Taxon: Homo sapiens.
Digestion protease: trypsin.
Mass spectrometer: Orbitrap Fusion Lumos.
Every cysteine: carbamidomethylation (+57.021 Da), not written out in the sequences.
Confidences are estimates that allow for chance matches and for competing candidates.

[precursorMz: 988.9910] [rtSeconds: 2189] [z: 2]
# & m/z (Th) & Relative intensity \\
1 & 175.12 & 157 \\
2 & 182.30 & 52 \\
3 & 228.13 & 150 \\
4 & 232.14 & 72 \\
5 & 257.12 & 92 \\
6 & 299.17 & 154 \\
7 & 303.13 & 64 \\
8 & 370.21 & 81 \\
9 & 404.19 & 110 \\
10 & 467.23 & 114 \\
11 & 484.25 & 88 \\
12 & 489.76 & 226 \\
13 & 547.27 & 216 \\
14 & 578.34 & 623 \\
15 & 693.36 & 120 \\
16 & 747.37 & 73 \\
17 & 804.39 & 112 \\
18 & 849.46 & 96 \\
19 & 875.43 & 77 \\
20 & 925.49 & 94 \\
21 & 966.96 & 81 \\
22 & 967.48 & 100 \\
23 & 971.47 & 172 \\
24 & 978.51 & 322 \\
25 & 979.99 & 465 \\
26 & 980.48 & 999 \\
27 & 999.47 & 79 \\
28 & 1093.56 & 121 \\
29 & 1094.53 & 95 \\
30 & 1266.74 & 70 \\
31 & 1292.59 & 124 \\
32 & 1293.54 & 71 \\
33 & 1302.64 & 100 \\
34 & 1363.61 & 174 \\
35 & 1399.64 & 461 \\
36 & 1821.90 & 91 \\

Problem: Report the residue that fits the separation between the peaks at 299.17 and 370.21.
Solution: It works out to 71.04, which fits alanine (A) (residue mass 71.04).

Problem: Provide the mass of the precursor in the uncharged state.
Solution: (m/z − 1.00728) × 2 = 1975.967 Da.

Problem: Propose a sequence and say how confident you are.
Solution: INAANIATDDERDKFAGR (very high, 99%)

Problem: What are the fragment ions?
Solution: 175.12 [y1], 228.13 [b2], 232.14 [y2], 257.12 [NAA internal], 299.17 [b3], 370.21 [b4], 467.23 [b5-NH3], 484.25 [b5], 547.27 [y9²⁺], 578.34 [y5], 693.36 [y6], 747.37 [y13²⁺], 804.39 [y14²⁺], 849.46 [y7], 875.43 [y16²⁺], 971.47 [a10], 978.51 [y8], 979.99 [prec-H2O²⁺], 980.48 [prec-NH3²⁺], 999.47 [b10], 1292.59 [y11-NH3], 1363.61 [y12-NH3], 1399.64 [b13]

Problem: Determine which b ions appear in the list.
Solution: b2, b3, b4, b5, b10 and b13.

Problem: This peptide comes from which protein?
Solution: Sodium/potassium-transporting ATPase subunit beta-2 (ATP1B2, P14415), residues 263 to 280.